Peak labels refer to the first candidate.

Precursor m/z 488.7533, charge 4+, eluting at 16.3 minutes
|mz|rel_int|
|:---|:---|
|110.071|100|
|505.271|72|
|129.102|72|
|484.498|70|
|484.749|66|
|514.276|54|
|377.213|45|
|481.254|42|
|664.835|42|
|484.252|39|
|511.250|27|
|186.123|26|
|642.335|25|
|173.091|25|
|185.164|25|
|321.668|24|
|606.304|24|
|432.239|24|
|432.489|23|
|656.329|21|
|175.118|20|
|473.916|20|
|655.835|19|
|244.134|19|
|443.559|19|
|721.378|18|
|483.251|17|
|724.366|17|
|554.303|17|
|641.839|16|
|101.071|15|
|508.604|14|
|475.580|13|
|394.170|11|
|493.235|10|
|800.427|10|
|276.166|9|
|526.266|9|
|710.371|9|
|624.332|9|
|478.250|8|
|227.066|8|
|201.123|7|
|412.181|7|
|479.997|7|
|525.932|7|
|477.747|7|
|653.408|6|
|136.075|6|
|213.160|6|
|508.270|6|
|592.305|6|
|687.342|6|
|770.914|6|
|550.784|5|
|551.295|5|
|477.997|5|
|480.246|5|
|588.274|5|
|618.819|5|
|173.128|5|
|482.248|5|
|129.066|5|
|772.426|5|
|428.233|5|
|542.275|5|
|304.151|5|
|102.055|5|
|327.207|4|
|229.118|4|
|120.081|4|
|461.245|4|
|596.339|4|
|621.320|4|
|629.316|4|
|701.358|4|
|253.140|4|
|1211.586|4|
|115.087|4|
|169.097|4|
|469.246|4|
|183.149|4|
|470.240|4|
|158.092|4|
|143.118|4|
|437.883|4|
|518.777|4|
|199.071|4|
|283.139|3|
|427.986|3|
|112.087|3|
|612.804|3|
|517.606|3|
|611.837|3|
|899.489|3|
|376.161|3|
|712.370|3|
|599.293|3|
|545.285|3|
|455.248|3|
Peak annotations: 175.118 is y(1), 276.166 is y(2), 377.213 is y(3), 505.271 is y(4), 253.140 is y(4)^2, 642.335 is y(5), 321.668 is y(5)^2, 621.320 is y(10)^2, 664.835 is y(11)^2, 443.559 is y(11)^3, 721.378 is y(12)^2, 481.254 is y(12)^3, 770.914 is y(13)^2, 514.276 is y(13)^3, 432.239 is y(15)^4, 227.066 is b(2), 412.181 is b(4), 511.250 is b(5), 624.332 is b(6), 542.275 is b(10)^2, 606.304 is b(11)^2, 655.835 is b(12)^2, 724.366 is b(13)^2, 483.251 is b(13)^3, 525.932 is b(14)^3, 158.092 is y(1)-NH3, 244.134 is y(4)-H2O^2, 612.804 is y(10)-NH3^2, 712.370 is y(12)-H2O^2, 394.170 is b(4)-H2O, 493.235 is b(5)-H2O, 199.071 is a(2), 596.339 is a(6), 484.252 is p-H2O^4, 484.498 is p-NH3^4, 173.128 is int. IS-CO, 185.164 is int. VI-CO, 186.123 is int. GK, 201.123 is int. IS, 213.160 is int. VI, 101.071 is imm Q, 102.055 is imm E, 110.071 is imm H, 112.087 is imm R-NH3, 432.489 is y(15)^4 iso1, 484.749 is p-NH3^4 iso1, 526.266 is b(14)^3 iso1
Rank 1: (pyro)-QDGKVISSREQVHQTTR
Est. probability: 99%
Explained intensity: 71% | Protein: Keratin, type I cytoskeletal 17 (KRT17, Q04695) | Position in protein: 416-432 | Organism: Homo sapiens | Precursor neutral mass: 1950.984 Da | Order not fixed by the main ion series: Q1-D2, G3-K4, S8-E10

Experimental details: The origin of the sample is Homo sapiens. Fragmentation by HCD.